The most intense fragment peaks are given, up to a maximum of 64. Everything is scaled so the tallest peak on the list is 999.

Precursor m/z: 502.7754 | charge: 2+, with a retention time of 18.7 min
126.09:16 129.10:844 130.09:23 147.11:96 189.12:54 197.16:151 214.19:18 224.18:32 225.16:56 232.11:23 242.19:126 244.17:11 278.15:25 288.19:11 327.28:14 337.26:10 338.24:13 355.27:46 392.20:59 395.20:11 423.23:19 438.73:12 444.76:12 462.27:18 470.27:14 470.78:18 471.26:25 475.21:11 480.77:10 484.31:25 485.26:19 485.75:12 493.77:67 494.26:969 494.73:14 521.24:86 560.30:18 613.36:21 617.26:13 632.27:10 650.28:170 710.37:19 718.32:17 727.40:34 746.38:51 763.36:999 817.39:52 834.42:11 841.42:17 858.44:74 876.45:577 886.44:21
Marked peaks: 147.11 [y1+ +K]; 278.15 [y2+ +M]; 392.20 [y3+ +N]; 521.24 [y4+ +E]; 650.28 [y5+ +E]; 763.36 [y6+ +L]; 876.45 [y7+ +I]; 438.73 [y7++]; 242.19 [b2+ +KI]; 355.27 [b3+ +L]; 484.31 [b4+ +E]; 613.36 [b5+ +E]; 727.40 [b6+ +N]; 858.44 [b7+ +M]; 129.10 [y1-H2O+]; 130.09 [y1-NH3+]; 632.27 [y5-H2O+]; 224.18 [b2-H2O+]; 225.16 [b2-NH3+]; 337.26 [b3-H2O+]; 338.24 [b3-NH3+]; 710.37 [b6-NH3+]; 841.42 [b7-NH3+]; 214.19 [a2+]; 327.28 [a3+]; 493.77 [prec-H2O++]; 494.26 [prec-NH3++]; 485.26 [internal ILEE]
Candidate peptides:
  KILEENMK	99%
Mods: none
Chemical formula: C43H77N11O14S
Theoretical neutral mass: 1003.5372 Da
Precursor error: -1.0 ppm
Bond coverage: 7 of 7
Observed mass: 1003.536 Da
Stretches of unproven order: none

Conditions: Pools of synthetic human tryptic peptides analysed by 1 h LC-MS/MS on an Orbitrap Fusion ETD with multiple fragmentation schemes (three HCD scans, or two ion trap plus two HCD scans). The fragmentation method was HCD. Origin: chemical peptide synthesis.